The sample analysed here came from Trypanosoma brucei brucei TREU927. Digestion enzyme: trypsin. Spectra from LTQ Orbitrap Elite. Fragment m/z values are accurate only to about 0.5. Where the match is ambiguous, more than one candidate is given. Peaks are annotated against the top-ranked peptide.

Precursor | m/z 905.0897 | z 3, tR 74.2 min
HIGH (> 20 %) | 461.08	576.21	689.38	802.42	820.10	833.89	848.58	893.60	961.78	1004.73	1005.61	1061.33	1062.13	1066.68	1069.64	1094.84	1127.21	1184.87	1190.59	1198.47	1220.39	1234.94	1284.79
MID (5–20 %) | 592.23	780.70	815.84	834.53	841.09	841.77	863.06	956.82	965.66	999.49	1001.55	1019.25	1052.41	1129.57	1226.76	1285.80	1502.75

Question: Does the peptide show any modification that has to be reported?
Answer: Yes, it carries carbamidomethylation on C1 and carbamidomethylation on C15.

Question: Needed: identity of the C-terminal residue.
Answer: That is lysine (K).

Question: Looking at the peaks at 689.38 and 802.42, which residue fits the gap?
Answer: A gap of 113.04 fits leucine or isoleucine (L/I), residue mass 113.08.

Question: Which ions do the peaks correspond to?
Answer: 576.21 y6, 689.38 y7 +L, 802.42 y8 +L, 965.66 y9 +Y, 1066.68 y10 +T, 820.10 y15(2+), 848.58 y16(2+) +G, 961.78 y18(2+) +LI, 1004.73 y19(2+) +S, 1061.33 y20(2+) +L, 1127.21 y21(2+) +M, 1184.87 y22(2+) +D, 1220.39 y23(2+) +A, 461.08 b4, 592.23 b5 +M, 956.82 b17(2+), 1069.64 b19(2+) +LL, 1198.47 b22(2+) +SAV, 1001.55 b9-NH3, 1226.76 b23(2+) or y11

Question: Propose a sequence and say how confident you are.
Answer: C[Carbamidomethyl]NADMLSLIGHSGMC[Carbamidomethyl]TYLLSAVGDK
Est. probability: 0.99

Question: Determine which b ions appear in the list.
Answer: b4, b5, b17, b19 and b22.

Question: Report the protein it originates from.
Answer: Acyl-CoA dehydrogenase, mitochondrial, putative (Tb08.29O9.60, Q580I1), residues 95 to 119.

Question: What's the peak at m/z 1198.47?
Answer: Identity of m/z 1198.47: b22(2+) - the first 22 residues (CNADMLSLIGHSGMCTYLLSAV), charge 2+.